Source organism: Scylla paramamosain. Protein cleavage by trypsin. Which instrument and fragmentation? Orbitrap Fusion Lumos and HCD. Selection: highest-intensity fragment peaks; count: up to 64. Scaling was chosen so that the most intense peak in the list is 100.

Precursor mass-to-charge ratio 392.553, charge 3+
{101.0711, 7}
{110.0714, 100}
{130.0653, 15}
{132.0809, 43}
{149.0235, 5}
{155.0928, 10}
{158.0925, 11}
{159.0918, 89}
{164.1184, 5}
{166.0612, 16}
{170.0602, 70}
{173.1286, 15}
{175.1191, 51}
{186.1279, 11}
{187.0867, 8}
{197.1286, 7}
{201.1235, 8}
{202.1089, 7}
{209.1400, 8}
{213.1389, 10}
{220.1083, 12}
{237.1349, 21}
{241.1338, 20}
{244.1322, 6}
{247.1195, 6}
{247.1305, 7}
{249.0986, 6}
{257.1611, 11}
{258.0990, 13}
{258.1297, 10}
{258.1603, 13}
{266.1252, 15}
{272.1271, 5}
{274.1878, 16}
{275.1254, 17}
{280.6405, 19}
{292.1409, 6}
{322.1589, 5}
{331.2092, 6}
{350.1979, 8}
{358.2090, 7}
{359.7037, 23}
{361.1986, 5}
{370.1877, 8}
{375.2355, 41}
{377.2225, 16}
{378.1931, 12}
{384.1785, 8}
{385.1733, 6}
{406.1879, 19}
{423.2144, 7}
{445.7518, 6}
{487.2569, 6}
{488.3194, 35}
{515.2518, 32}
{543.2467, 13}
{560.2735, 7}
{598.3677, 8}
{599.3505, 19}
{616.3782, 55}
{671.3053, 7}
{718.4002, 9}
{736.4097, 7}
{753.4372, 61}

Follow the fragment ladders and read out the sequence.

Precursor (3+) at m/z 392.553: neutral mass 1174.637 Da.

The y series goes from the C-terminus, and its starting value is water plus a proton (19.018):
y1 175.1191: +156.1013 = R
y2 274.1878: +99.0687 = V
y3 375.2355: +101.0477 = T
y4 488.3194: +113.0839 = L/I
y5 616.3782: +128.0588 = Q
y6 753.4372: +137.0590 = H
What remains between the final y ion and the whole peptide (MH+)? 422.21 = a gap of unknown composition

b series | from N-terminus | start H+ (1.007):
b? 423.2144: +422.2071 = a gap of unknown composition
b? 560.2735: +137.0591 = H

These steps get as far as {422.2071}HQLTVR, leaving the gaps open. Read L as L or I.

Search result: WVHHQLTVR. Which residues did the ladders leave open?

422.2071: WVH, 422.207 by calculation
Total: 1174.636 Da calculated, 1174.637 Da from the precursor.

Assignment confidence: 99%
Identified fragments: y1 175.1191, y2 274.1878, y3 375.2355, y4 488.3194, y5 616.3782, y6 753.4372, y6++ 377.2225, y7++ 445.7518, b3 423.2144, b4 560.2735, b4++ 280.6405, y1-NH3 158.0925, y2-NH3 257.1611, y3-NH3 358.2090, y5-H2O 598.3677, y5-NH3 599.3505, y6-NH3 736.4097, b5-NH3 671.3053, a2 258.1603, int(TV-CO) 173.1286, int(TV) 201.1235, int(VH-CO) 209.1400, int(VH) 237.1349, int(HH-CO) 247.1305, int(HQ) 266.1252, int(HH) 275.1254, imm Q 101.0711, imm H 110.0714, imm W 159.0918